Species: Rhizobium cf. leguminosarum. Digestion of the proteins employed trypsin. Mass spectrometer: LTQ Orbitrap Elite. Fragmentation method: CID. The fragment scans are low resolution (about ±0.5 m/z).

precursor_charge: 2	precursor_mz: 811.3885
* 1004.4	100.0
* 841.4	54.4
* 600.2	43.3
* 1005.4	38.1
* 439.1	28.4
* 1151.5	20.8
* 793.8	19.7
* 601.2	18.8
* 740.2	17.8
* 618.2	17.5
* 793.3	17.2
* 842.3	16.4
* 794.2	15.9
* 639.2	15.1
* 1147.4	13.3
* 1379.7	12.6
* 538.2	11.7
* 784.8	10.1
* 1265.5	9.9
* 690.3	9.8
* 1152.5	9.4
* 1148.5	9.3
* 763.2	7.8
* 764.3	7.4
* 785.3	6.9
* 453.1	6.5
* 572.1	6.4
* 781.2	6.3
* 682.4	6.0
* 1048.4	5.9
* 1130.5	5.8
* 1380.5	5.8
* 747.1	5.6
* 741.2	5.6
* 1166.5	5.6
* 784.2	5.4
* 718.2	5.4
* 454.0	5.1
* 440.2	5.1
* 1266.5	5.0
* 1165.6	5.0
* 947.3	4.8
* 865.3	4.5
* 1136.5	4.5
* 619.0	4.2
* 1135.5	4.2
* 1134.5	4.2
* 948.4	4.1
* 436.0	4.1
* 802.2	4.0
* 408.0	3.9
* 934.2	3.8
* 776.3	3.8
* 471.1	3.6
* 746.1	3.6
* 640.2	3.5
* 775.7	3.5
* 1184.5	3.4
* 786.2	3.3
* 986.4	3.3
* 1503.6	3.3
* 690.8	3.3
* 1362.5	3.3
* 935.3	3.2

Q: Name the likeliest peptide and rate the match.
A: EINNFYTTTVYEK (confidence 0.99)

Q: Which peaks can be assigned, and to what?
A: 439.1 = y3 | 440.2 = y3 13C | 453.1 = b4-H2O | 471.1 = b4 | 538.2 = y4 | 600.2 = b5-H2O | 618.2 = b5 | 619.0 = b5 13C | 639.2 = y5 | 640.2 = y5 13C | 690.3 = y11^2 | 740.2 = y6 | 741.2 = y6 13C | 763.2 = b6-H2O | 781.2 = b6 | 841.4 = y7 | 842.3 = y7 13C | 865.3 = b7-NH3 | 986.4 = y8-H2O | 1004.4 = y8 | 1005.4 = y8 13C | 1134.5 = y9-NH3 | 1151.5 = y9 | 1152.5 = y9 13C | 1165.6 = b10-H2O | 1166.5 = b10-NH3 | 1265.5 = y10 | 1266.5 = y10 13C | 1362.5 = y11-NH3 | 1379.7 = y11

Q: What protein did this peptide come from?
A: Aminopeptidase N (pepN, A0A179BZZ6, Rhizobium leguminosarum), residues 378 to 390 (not unique: other genes encoding it, 11).

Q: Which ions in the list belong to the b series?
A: b4, b5 and b6.

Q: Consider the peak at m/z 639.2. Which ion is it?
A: m/z 639.2 = y5; the last 5 residues (TVYEK), charge 1+.